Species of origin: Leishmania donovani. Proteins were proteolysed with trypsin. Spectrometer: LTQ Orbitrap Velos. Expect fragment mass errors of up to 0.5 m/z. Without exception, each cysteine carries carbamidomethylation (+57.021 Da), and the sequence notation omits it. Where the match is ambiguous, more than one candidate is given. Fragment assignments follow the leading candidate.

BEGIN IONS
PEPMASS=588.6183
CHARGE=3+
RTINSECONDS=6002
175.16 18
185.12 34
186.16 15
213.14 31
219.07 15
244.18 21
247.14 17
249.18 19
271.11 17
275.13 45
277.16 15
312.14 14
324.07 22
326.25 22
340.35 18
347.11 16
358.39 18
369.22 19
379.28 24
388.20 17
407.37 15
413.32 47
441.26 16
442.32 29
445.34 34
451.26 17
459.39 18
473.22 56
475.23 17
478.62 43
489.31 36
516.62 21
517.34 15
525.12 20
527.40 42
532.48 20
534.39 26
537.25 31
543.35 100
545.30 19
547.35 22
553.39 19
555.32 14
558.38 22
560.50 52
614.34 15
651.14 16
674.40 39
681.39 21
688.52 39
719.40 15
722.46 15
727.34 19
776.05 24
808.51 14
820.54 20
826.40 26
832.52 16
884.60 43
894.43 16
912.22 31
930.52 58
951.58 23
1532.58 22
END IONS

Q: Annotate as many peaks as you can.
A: [(388.20, "y3"), (489.31, "y4"), (560.50, "y5"), (674.40, "y6"), (534.39, "y9²⁺"), (826.40, "b7"), (543.35, "y5-NH3"), (451.26, "b4-H2O"), (247.14, "a2"), (441.26, "a4"), (275.13, "b2 or y2")]

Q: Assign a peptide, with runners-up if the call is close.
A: NCPPDLETYNATLQK - confident, 99%

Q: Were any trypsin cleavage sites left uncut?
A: No missed sites.

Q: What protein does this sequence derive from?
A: Ribonucleoprotein p18, mitochondrial, putative (CGC20_30055, A0A3S7WTC4), residues 64 to 78; the same sequence is also encoded elsewhere (other genes: 1).

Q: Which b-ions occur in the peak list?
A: b7.

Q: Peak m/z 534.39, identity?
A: Ion y9²⁺ is the peak at m/z 534.39: the last 9 residues (ETYNATLQK), charge 2+.